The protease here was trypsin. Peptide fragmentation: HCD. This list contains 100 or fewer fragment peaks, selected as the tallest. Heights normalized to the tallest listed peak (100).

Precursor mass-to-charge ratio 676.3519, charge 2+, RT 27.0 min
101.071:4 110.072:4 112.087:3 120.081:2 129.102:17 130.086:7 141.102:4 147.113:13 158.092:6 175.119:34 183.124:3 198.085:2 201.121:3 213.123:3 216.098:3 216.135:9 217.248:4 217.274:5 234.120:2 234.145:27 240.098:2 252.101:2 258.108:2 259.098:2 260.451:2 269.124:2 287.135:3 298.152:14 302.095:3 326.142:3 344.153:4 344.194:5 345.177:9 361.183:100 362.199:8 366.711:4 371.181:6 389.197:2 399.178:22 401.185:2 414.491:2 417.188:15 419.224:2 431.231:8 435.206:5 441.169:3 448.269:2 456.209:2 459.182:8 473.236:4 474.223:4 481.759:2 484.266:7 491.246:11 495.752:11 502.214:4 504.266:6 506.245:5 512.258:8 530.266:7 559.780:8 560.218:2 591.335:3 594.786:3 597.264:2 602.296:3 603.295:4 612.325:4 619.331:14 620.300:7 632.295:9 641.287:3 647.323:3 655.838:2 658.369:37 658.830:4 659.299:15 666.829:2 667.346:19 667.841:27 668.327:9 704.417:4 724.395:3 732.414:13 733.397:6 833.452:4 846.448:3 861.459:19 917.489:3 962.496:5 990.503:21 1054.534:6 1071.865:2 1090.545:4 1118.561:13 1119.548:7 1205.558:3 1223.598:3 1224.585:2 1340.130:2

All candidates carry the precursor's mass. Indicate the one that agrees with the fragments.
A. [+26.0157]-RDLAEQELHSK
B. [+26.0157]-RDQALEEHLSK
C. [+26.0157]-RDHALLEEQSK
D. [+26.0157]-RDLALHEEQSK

The peptide is [+26.0157]-RDHALLEEQSK (C). How many b and y ions match? 9 for A, 8 for B, 22 for C and 17 for D.

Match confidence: very likely
Peak identities: 101.071 immonium Q, 110.072 immonium H, 112.087 immonium R-NH3, 129.102 y1-H2O, 130.086 y1-NH3, 147.113 y1, 183.124 b1, 198.085 QS-H2O internal, 216.098 QS internal, 216.135 y2-H2O, 234.145 y2, 240.098 EQ-H2O internal, 258.108 EQ internal, 298.152 b2, 344.194 y3-H2O, 345.177 y3-NH3, 362.199 y3, 366.711 b6++, 431.231 b7++, 435.206 b3, 473.236 y4-H2O, 474.223 y4-NH3, 491.246 y4, 495.752 b8++, 506.245 b4, 559.780 b9++, 591.335 a5, 594.786 b10-NH3++, 602.296 b5-NH3, 603.295 b10++, 619.331 b5, 620.300 y5, 667.346 precursor-H2O++, 667.841 precursor-NH3++, 704.417 a6, 732.414 b6, 846.448 y7, 861.459 b7, 917.489 y8, 990.503 b8, 1054.534 y9, 1118.561 b9